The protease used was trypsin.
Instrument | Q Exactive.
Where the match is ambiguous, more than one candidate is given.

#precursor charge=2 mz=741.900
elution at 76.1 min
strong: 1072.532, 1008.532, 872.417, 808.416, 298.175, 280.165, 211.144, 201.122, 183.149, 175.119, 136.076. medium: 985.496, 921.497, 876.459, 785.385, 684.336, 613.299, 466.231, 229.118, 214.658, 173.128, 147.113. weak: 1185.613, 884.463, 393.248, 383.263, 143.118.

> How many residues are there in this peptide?
14 residues.

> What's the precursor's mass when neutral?
Multiplying (m/z − 1.00728) by 2 gives a neutral mass of 1481.785 Da.

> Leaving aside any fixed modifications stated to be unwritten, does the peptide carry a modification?
Yes, record oxidation on M12.

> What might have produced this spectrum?
LSPLSISTAFAM(ox)TK (prob. 0.99)

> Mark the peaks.
y_1 (147.113), a_2 (173.128), int(PL-CO) (183.149), b_2 (201.122), int(PL) (211.144), b_3-H2O (280.165), b_3 (298.175), b_4-H2O (393.248), y_4 (466.231), y_5 (613.299), y_6 (684.336), y_7 (785.385), y_8-CH4SO (808.416), y_8 (872.417), y_9-CH4SO (921.497), y_9 (985.496), y_10-CH4SO (1008.532), y_10 (1072.532), y_11 (1185.613)

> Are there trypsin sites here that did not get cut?
Zero.

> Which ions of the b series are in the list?
b2 and b3.

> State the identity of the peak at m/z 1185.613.
The peak at m/z 1185.613 belongs to y_11, i.e. the last 11 residues (LSISTAFAMTK), charge 1+.

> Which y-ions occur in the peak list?
y1, y4, y5, y6, y7, y8, y9, y10 and y11.